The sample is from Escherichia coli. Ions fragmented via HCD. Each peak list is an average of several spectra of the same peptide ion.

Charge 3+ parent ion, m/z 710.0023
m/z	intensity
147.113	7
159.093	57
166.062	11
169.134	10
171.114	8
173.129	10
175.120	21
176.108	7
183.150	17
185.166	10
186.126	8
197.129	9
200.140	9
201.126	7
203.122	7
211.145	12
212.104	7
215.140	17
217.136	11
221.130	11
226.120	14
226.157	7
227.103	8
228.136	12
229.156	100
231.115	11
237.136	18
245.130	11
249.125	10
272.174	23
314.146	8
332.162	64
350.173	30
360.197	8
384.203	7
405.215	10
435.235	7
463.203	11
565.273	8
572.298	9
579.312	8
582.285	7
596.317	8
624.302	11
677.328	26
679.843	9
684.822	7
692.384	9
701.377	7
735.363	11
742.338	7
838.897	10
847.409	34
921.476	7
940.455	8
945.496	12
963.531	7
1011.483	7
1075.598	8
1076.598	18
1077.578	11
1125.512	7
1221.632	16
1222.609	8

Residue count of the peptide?
The peptide is 16 residues long.

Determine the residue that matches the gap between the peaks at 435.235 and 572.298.
They sit 137.063 apart, and that matches histidine (H) (residue mass 137.059).

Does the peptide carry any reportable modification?
No.

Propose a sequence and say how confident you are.
#1 FTWPLDKDNFEYHYPR 99%

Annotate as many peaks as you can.
159.09	imm W
847.41	b13++
272.17	y2
175.12	y1
735.36	y5
624.30	b10-NH3++
221.13	a2
231.12	b2-H2O
838.90	b13-NH3++
249.13	b2
572.30	y4
940.46	y14++
565.27	y13+++
742.34	y11++
1011.48	y7
435.24	y3
1125.51	y8
684.82	y10++